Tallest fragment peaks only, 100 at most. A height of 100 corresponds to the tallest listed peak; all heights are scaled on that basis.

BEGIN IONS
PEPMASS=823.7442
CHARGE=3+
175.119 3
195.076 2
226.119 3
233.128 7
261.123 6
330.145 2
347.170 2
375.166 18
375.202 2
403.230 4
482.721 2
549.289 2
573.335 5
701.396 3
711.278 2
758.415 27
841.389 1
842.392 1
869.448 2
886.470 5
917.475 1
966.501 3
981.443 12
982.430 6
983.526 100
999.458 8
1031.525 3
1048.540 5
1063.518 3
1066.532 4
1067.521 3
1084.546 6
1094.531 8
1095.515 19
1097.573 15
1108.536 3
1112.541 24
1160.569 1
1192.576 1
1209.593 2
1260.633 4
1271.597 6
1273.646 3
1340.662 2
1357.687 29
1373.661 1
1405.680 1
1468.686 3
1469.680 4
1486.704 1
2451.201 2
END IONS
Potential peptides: {"QM[+15.9949]DVTHLTGLPYNPQGQGIVER": 0.98}
Chemical formula: C106H169N31O35S; Explained intensity: 90%
What each peak is: y1 +R (175.119) | y3 +VE (403.230) | y5 +GI (573.335) | y6 +Q (701.396) | y7 +G (758.415) | y8 +Q (886.470) | y9 +P (983.526) | y10 +N (1097.573) | y10(2+) (549.289) | y11 +Y (1260.633) | y12 +P (1357.687) | b7 (841.389) | b9 +TG (999.458) | b10 +L (1112.541) | b11 +P (1209.593) | b13 +YN (1486.704) | y8-17 (869.448) | y9-17 (966.501) | y12-17 (1340.662) | b6-17 (711.278) | b9-18 (981.443) | b9-17 (982.430) | b10-64 (1048.540) | b10-18 (1094.531) | b10-17 (1095.515) | b11-17 (1192.576) | b13-18 (1468.686) | b13-17 (1469.680) | a10 (1084.546) | int(PQ) (226.119) | int(PY-28) (233.128) | int(PY) (261.123) | int(PYN) (375.166) | b7 13C (842.392)

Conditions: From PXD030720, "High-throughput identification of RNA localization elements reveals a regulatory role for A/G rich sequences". Organism: Mus musculus. enzyme=trypsin. Recorded on Q Exactive HF. These are deconvoluted peaks, so an ion of higher charge, the precursor included, can appear at its 1+ m/z.